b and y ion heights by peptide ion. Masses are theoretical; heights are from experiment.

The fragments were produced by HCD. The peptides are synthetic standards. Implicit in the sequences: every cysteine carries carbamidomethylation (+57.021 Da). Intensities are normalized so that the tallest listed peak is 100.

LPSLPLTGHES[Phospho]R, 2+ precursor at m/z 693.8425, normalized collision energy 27
> moz:175.119, abundance:16, id:y1
> moz:211.144, abundance:21, id:b2
> moz:298.176, abundance:58, id:b3
> moz:342.117, abundance:6, id:y2
> moz:411.260, abundance:56, id:b4
> moz:488.716, abundance:17, id:y8^2
> moz:508.313, abundance:7, id:b5
> moz:545.258, abundance:12, id:y9^2
> moz:637.300, abundance:43, id:y11^2
> moz:766.288, abundance:9, id:y6
> moz:976.425, abundance:100, id:y8
> moz:1176.541, abundance:21, id:y10

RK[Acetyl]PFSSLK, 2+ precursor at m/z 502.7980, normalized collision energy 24
> moz:147.113, abundance:76, id:y1
> moz:260.197, abundance:22, id:y2
> moz:286.171, abundance:1, id:b4^2
> moz:327.214, abundance:9, id:b2
> moz:329.687, abundance:2, id:b5^2
> moz:347.229, abundance:10, id:y3
> moz:373.203, abundance:2, id:b6^2
> moz:434.261, abundance:5, id:y4
> moz:571.335, abundance:16, id:b4
> moz:658.367, abundance:14, id:b5
> moz:678.382, abundance:9, id:y6
> moz:745.399, abundance:61, id:b6
> moz:848.488, abundance:4, id:y7
> moz:858.483, abundance:100, id:b7

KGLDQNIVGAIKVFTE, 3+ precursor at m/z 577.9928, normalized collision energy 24
> moz:148.060, abundance:18, id:y1
> moz:249.108, abundance:12, id:y2
> moz:328.672, abundance:13, id:b6^2
> moz:368.716, abundance:4, id:y6^2
> moz:385.214, abundance:36, id:b7^2
> moz:396.177, abundance:1, id:y3
> moz:404.234, abundance:3, id:y7^2
> moz:414.235, abundance:1, id:b4
> moz:432.745, abundance:3, id:y8^2
> moz:434.748, abundance:13, id:b8^2
> moz:463.259, abundance:8, id:b9^2
> moz:482.279, abundance:10, id:y9^2
> moz:495.245, abundance:1, id:y4
> moz:498.777, abundance:4, id:b10^2
> moz:542.293, abundance:3, id:b5
> moz:623.340, abundance:15, id:y5
> moz:656.336, abundance:60, id:b6
> moz:668.901, abundance:6, id:b13^2
> moz:736.424, abundance:19, id:y6
> moz:742.435, abundance:14, id:b14^2
> moz:769.420, abundance:80, id:b7
> moz:792.959, abundance:11, id:b15^2
> moz:807.461, abundance:9, id:y7
> moz:864.483, abundance:100, id:y8
> moz:868.489, abundance:14, id:b8
> moz:925.510, abundance:6, id:b9
> moz:963.551, abundance:25, id:y9
> moz:996.547, abundance:6, id:b10
> moz:1109.631, abundance:3, id:b11

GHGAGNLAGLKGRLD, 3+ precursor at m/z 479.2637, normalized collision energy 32
> moz:134.045, abundance:13, id:y1
> moz:195.088, abundance:86, id:b2
> moz:252.109, abundance:12, id:b3
> moz:294.677, abundance:11, id:y5^2
> moz:304.151, abundance:6, id:b7^2
> moz:323.146, abundance:4, id:b4
> moz:339.670, abundance:4, id:b8^2
> moz:351.219, abundance:5, id:y6^2
> moz:379.730, abundance:15, id:y7^2
> moz:403.230, abundance:2, id:y3
> moz:415.248, abundance:18, id:y8^2
> moz:460.251, abundance:77, id:y4
> moz:471.790, abundance:10, id:y9^2
> moz:494.211, abundance:33, id:b6
> moz:517.281, abundance:5, id:b12^2
> moz:528.812, abundance:4, id:y10^2
> moz:557.322, abundance:19, id:y11^2
> moz:588.346, abundance:46, id:y5
> moz:592.841, abundance:19, id:y12^2
> moz:607.295, abundance:24, id:b7
> moz:621.352, abundance:100, id:y13^2
> moz:678.332, abundance:6, id:b8
> moz:701.430, abundance:10, id:y6
> moz:735.353, abundance:12, id:b9
> moz:758.452, abundance:74, id:y7
> moz:829.489, abundance:46, id:y8
> moz:942.573, abundance:5, id:y9

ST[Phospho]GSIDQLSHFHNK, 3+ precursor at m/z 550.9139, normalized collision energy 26
> moz:147.113, abundance:7, id:y1
> moz:261.156, abundance:16, id:y2
> moz:269.053, abundance:10, id:b2
> moz:341.675, abundance:7, id:y5^2
> moz:385.191, abundance:7, id:y6^2
> moz:398.215, abundance:10, id:y3
> moz:413.107, abundance:3, id:b4
> moz:441.733, abundance:5, id:y7^2
> moz:505.762, abundance:18, id:y8^2
> moz:545.283, abundance:13, id:y4
> moz:563.275, abundance:42, id:y9^2
> moz:619.817, abundance:27, id:y10^2
> moz:663.333, abundance:38, id:y11^2
> moz:682.342, abundance:13, id:y5
> moz:691.844, abundance:100, id:y12^2
> moz:769.374, abundance:24, id:y6
> moz:882.458, abundance:5, id:y7
> moz:1125.544, abundance:5, id:y9

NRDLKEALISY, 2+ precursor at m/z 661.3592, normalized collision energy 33
> moz:182.081, abundance:42, id:y1
> moz:269.113, abundance:72, id:y2
> moz:271.151, abundance:12, id:b2
> moz:378.704, abundance:18, id:b6^2
> moz:382.197, abundance:8, id:y3
> moz:386.178, abundance:27, id:b3
> moz:414.222, abundance:60, id:b7^2
> moz:470.764, abundance:100, id:b8^2
> moz:499.262, abundance:58, id:b4
> moz:527.306, abundance:37, id:b9^2
> moz:570.822, abundance:17, id:b10^2
> moz:627.357, abundance:48, id:b5
> moz:756.400, abundance:45, id:b6
> moz:827.437, abundance:43, id:b7
> moz:940.521, abundance:88, id:b8
> moz:1053.605, abundance:25, id:b9

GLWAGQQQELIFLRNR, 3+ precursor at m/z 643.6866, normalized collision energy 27
> moz:171.113, abundance:5, id:b2
> moz:175.119, abundance:1, id:y1
> moz:357.192, abundance:15, id:b3
> moz:428.229, abundance:7, id:b4
> moz:466.295, abundance:1, id:y7^2
> moz:485.251, abundance:1, id:b5
> moz:530.817, abundance:1, id:y8^2
> moz:594.846, abundance:4, id:y9^2
> moz:658.875, abundance:9, id:y10^2
> moz:722.905, abundance:9, id:y11^2
> moz:751.415, abundance:100, id:y12^2
> moz:786.934, abundance:81, id:y13^2
> moz:879.974, abundance:30, id:y14^2

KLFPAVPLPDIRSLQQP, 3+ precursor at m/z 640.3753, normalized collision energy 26
> moz:116.071, abundance:82, id:y1
> moz:244.129, abundance:7, id:y2
> moz:377.237, abundance:45, id:b7^2
> moz:389.255, abundance:8, id:b3
> moz:433.779, abundance:6, id:b8^2
> moz:478.762, abundance:24, id:y8^2
> moz:527.288, abundance:23, id:y9^2
> moz:557.345, abundance:13, id:b5
> moz:583.830, abundance:13, id:y10^2
> moz:632.356, abundance:11, id:y11^2
> moz:656.413, abundance:100, id:b6
> moz:674.411, abundance:7, id:b12^2
> moz:753.466, abundance:20, id:b7
> moz:774.469, abundance:9, id:b14^2
> moz:838.498, abundance:71, id:b15^2
> moz:841.489, abundance:7, id:y7
> moz:866.550, abundance:36, id:b8
> moz:902.528, abundance:93, id:b16^2
> moz:956.516, abundance:31, id:y8
> moz:963.603, abundance:7, id:b9
> moz:1053.569, abundance:32, id:y9

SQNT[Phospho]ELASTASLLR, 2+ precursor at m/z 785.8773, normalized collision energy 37
> moz:175.119, abundance:36, id:y1
> moz:216.098, abundance:49, id:b2
> moz:288.203, abundance:9, id:y2
> moz:330.141, abundance:10, id:b3
> moz:401.287, abundance:4, id:y3
> moz:488.319, abundance:9, id:y4
> moz:559.356, abundance:11, id:y5
> moz:660.404, abundance:18, id:y6
> moz:747.436, abundance:61, id:y7
> moz:818.473, abundance:100, id:y8
> moz:931.557, abundance:57, id:y9
> moz:1060.600, abundance:22, id:y10

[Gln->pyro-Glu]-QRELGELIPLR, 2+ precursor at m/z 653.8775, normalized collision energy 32
> moz:175.119, abundance:97, id:y1
> moz:268.140, abundance:45, id:b2
> moz:288.203, abundance:3, id:y2
> moz:385.256, abundance:100, id:y3
> moz:397.183, abundance:14, id:b3
> moz:405.211, abundance:3, id:b7^2
> moz:498.340, abundance:20, id:y4
> moz:510.267, abundance:6, id:b4
> moz:611.424, abundance:50, id:y5
> moz:696.331, abundance:38, id:b6
> moz:740.466, abundance:8, id:y6
> moz:797.488, abundance:44, id:y7
> moz:809.415, abundance:32, id:b7
> moz:910.572, abundance:21, id:y8
> moz:922.499, abundance:78, id:b8
> moz:1019.552, abundance:4, id:b9
> moz:1039.615, abundance:31, id:y9
> moz:1132.636, abundance:35, id:b10

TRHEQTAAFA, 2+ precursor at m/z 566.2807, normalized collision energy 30
> moz:237.123, abundance:36, id:y2
> moz:308.160, abundance:5, id:y3
> moz:326.662, abundance:4, id:b5^2
> moz:377.186, abundance:28, id:b6^2
> moz:395.215, abundance:3, id:b3
> moz:412.704, abundance:76, id:b7^2
> moz:448.223, abundance:100, id:b8^2
> moz:521.757, abundance:11, id:b9^2
> moz:524.258, abundance:6, id:b4
> moz:652.316, abundance:8, id:b5
> moz:753.364, abundance:4, id:b6
> moz:824.401, abundance:16, id:b7
> moz:895.438, abundance:65, id:b8

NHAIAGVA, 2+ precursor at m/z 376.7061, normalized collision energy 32
> moz:189.123, abundance:5, id:y2
> moz:252.109, abundance:67, id:b2
> moz:323.146, abundance:100, id:b3
> moz:436.230, abundance:30, id:b4
> moz:507.267, abundance:13, id:b5
> moz:564.289, abundance:54, id:b6
> moz:663.357, abundance:4, id:b7

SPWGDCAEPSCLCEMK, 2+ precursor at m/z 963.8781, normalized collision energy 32
> moz:147.113, abundance:10, id:y1
> moz:185.092, abundance:32, id:b2
> moz:278.153, abundance:14, id:y2
> moz:371.171, abundance:15, id:b3
> moz:407.196, abundance:4, id:y3
> moz:428.193, abundance:7, id:b4
> moz:543.220, abundance:13, id:b5
> moz:567.227, abundance:24, id:y4
> moz:680.311, abundance:9, id:y5
> moz:703.250, abundance:4, id:b6
> moz:774.288, abundance:4, id:b7
> moz:840.341, abundance:9, id:y6
> moz:871.836, abundance:2, id:y14^2
> moz:903.330, abundance:18, id:b8
> moz:920.362, abundance:8, id:y15^2
> moz:927.373, abundance:8, id:y7
> moz:1024.426, abundance:100, id:y8
> moz:1153.469, abundance:14, id:y9
> moz:1224.506, abundance:11, id:y10
> moz:1247.446, abundance:3, id:b11
> moz:1384.536, abundance:13, id:y11
> moz:1499.563, abundance:5, id:y12
> moz:1556.585, abundance:21, id:y13
> moz:1742.664, abundance:6, id:y14

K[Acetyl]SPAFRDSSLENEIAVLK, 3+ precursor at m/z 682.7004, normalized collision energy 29
> moz:147.113, abundance:12, id:y1
> moz:258.145, abundance:42, id:b2
> moz:260.197, abundance:20, id:y2
> moz:359.265, abundance:6, id:y3
> moz:430.302, abundance:9, id:y4
> moz:543.386, abundance:3, id:y5
> moz:752.357, abundance:12, id:b13^2
> moz:786.472, abundance:2, id:y7
> moz:808.899, abundance:3, id:b14^2
> moz:844.431, abundance:3, id:b7
> moz:846.452, abundance:10, id:y15^2
> moz:894.978, abundance:100, id:y16^2
> moz:915.515, abundance:8, id:y8
> moz:931.463, abundance:3, id:b8
> moz:938.494, abundance:18, id:y17^2
> moz:1018.495, abundance:3, id:b9
> moz:1131.579, abundance:3, id:b10